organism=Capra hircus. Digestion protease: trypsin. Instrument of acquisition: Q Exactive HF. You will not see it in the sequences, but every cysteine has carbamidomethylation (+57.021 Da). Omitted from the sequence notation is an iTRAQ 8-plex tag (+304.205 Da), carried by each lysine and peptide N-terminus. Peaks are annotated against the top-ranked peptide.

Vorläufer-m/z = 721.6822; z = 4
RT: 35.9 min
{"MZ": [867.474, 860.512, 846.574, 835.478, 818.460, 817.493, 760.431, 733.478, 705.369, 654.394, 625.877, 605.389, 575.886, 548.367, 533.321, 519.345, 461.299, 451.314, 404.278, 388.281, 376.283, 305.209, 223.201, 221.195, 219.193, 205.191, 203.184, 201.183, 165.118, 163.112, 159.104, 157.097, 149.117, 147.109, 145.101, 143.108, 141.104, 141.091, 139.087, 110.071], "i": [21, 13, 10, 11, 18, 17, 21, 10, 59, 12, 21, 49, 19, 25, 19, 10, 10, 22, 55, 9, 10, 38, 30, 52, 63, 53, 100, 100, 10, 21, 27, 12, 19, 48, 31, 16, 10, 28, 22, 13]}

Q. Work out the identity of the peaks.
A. 705.369 -> b4; 404.278 -> b1; 605.389 -> y3; 305.209 -> tag ion; 548.367 -> y2; 451.314 -> y1; 625.877 -> b6 2+; 760.431 -> b9 2+; 867.474 -> b11 2+; 533.321 -> b2; 575.886 -> y5 2+; 818.460 -> b5; 817.493 -> y10 2+; 654.394 -> b7 2+; 376.283 -> a1; 519.345 -> y4 2+

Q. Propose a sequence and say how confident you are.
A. VEGDLKGPDVDIKGPK
Estimated probability: 0.99